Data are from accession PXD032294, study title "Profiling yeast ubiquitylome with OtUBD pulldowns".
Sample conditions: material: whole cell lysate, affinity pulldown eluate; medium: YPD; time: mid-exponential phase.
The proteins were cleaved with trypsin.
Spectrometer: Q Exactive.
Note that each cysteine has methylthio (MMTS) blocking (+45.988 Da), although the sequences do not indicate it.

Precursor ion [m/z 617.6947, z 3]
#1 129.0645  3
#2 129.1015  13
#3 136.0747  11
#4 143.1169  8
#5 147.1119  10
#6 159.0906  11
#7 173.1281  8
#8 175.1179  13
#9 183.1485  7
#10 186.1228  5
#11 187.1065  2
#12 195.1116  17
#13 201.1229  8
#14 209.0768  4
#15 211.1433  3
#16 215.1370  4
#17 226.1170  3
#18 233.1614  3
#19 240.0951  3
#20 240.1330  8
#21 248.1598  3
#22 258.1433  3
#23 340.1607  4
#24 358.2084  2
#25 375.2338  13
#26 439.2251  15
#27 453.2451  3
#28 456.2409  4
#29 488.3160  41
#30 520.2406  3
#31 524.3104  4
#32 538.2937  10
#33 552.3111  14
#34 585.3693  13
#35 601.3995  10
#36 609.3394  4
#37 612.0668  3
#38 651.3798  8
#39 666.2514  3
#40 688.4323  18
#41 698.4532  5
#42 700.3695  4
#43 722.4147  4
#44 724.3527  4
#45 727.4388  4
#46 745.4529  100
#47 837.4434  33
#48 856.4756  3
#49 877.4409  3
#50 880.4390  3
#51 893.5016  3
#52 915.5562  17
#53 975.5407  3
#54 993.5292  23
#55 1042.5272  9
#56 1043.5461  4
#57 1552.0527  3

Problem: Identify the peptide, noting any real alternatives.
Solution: IPQNVVADVGIGSIISLR - almost certain

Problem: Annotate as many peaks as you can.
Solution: y1 (175.12); y3 (375.23); y4 (488.32); y5 (601.40); y6 (688.43); y7 (745.45); y9 (915.56); b2 (211.14); b4 (453.25); b5 (552.31); b6 (651.38); b7 (722.41); b8 (837.44); b10 (993.53); y3-NH3 (358.21); y7-H2O (727.44); a2 (183.15); internal SI-CO (173.13); internal SI (201.12); internal PQ (226.12); internal IGS-H2O (240.13); internal IGS (258.14); internal PQN (340.16); internal PQNV (439.23); internal PQNVV (538.29)

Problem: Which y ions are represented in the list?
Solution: y1, y3, y4, y5, y6, y7 and y9.

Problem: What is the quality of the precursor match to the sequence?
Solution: The error is -0.1 ppm, given a calculated m/z of 617.6948.

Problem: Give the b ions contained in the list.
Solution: b2, b4, b5, b6, b7, b8 and b10.

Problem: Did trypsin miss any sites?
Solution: No site was missed.